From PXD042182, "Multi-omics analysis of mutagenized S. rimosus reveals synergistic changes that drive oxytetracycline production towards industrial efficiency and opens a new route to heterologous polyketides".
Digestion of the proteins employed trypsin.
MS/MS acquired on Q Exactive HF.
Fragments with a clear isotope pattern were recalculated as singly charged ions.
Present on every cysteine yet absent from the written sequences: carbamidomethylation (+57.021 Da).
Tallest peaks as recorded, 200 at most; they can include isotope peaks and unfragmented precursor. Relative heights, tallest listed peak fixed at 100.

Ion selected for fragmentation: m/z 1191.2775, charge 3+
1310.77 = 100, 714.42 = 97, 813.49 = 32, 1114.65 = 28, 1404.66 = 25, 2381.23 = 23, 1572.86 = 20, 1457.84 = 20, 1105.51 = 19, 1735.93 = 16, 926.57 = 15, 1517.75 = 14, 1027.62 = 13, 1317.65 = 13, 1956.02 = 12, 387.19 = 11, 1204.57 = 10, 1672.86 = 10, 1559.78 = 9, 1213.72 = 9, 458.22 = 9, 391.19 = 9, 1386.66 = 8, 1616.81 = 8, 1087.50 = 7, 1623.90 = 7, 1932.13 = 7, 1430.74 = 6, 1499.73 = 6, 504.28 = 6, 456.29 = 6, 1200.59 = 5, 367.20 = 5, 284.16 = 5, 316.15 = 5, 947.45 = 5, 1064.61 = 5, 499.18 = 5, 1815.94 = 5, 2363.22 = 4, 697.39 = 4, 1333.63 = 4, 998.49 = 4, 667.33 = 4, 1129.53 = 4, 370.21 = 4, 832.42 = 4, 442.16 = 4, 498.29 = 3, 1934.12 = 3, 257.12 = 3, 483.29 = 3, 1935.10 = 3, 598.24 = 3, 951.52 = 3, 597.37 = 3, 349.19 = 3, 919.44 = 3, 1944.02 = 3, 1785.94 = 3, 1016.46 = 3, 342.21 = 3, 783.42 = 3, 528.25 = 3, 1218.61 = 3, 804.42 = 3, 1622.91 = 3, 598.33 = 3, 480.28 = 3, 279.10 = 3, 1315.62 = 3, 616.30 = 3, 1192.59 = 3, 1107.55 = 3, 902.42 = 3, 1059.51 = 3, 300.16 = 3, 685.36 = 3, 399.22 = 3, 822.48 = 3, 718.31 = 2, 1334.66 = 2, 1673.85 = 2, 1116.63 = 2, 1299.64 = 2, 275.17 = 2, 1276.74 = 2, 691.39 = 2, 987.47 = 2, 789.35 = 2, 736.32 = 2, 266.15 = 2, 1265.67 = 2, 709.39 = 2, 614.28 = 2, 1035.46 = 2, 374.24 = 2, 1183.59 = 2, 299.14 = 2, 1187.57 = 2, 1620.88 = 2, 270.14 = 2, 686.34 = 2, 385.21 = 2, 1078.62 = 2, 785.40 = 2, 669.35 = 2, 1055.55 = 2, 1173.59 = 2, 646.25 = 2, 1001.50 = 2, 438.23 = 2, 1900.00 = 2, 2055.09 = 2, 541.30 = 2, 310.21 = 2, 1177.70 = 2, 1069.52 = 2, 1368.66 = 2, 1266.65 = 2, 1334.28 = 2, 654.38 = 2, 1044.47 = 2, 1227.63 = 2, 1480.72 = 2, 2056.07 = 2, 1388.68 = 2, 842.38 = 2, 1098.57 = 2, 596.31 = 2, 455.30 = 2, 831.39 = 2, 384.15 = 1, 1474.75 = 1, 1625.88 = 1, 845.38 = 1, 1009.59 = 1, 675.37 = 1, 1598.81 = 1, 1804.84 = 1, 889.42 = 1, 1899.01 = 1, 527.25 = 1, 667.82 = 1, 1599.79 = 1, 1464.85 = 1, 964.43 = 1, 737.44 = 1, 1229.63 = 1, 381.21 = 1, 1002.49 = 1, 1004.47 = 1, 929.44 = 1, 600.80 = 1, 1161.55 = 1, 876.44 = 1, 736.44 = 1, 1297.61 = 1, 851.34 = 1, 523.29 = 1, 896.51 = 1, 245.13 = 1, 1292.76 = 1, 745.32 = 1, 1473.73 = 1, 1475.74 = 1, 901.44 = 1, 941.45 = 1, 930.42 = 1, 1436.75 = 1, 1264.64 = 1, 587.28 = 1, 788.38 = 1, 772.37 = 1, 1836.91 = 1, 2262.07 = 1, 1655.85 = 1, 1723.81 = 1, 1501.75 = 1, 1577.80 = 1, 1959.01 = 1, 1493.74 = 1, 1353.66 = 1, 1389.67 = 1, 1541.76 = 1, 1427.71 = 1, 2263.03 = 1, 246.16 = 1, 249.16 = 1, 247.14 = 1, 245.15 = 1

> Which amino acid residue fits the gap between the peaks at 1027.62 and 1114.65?
The interval measures 87.03 and matches serine (S), residue mass 87.03.

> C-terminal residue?
R (arginine).

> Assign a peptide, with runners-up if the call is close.
AQGILDSFDGTIDAIVGYYDFPVSTLVPILSER (99%)

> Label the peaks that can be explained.
391.19,y3
504.28,y4
714.42,y6
813.49,y7
926.57,y8
1027.62,y9
1114.65,y10
1213.72,y11
1310.77,y12
1457.84,y13
1572.86,y14
1735.93,y15
1899.01,y16
1956.02,y17
2055.09,y18
257.12,b3
370.21,b4
483.29,b5
832.42,b8
947.45,b9
1004.47,b10
1105.51,b11
1218.61,b12
1333.63,b13
1404.66,b14
1517.75,b15
1616.81,b16
1836.91,b18
2262.07,b21
697.39,y6-NH3
1292.76,y12-H2O
929.44,b9-H2O
930.42,b9-NH3
1087.50,b11-H2O
1200.59,b12-H2O
1315.62,b13-H2O
1386.66,b14-H2O
1499.73,b15-H2O
1598.81,b16-H2O
1599.79,b16-NH3
1655.85,b17-H2O
342.21,a4
455.30,a5
245.13,int(FP)
279.10,int(YD)
300.16,int(IDA)
316.15,int(LDS)
384.15,int(GYY)
385.21,int(PVST)
387.19,int(DGTI)
399.22,int(GILD)
442.16,int(YYD)
498.29,int(PVSTL)
499.18,int(GYYD)
1900.00,y16 iso1

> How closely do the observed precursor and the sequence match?
The m/z should be 1191.2784 in theory, so the error is -0.8 ppm.